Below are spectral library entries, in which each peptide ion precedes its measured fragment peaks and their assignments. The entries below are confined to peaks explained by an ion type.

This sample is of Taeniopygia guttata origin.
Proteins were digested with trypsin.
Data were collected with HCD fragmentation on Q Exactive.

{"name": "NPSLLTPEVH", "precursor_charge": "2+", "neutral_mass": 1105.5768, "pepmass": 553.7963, "peaks": [[86.097,47,"immonium L/I"],[87.056,5,"a1+"],[110.071,26,"immonium H"],[156.077,100,"y1+"],[167.081,4,"internal PS-H2O"],[184.108,17,"a2+"],[185.094,8,"internal PS"],[195.077,18,"b2-NH3+"],[212.103,41,"b2+"],[227.102,13,"internal PE"],[255.146,32,"y2+"],[281.125,26,"b3-H2O+"],[282.108,5,"b3-NH3+"],[308.161,3,"internal PEV-H2O"],[326.171,11,"internal PEV"],[394.208,10,"b4-H2O+"],[395.193,3,"b4-NH3+"],[427.219,5,"internal TPEV"],[481.240,63,"y4+"],[564.280,3,"y5-H2O+"],[582.290,33,"y5+"],[677.366,4,"y6-H2O+"],[695.368,11,"y6+"],[808.451,12,"y7+"],[895.476,6,"y8+"]]}
Confidence: 0.99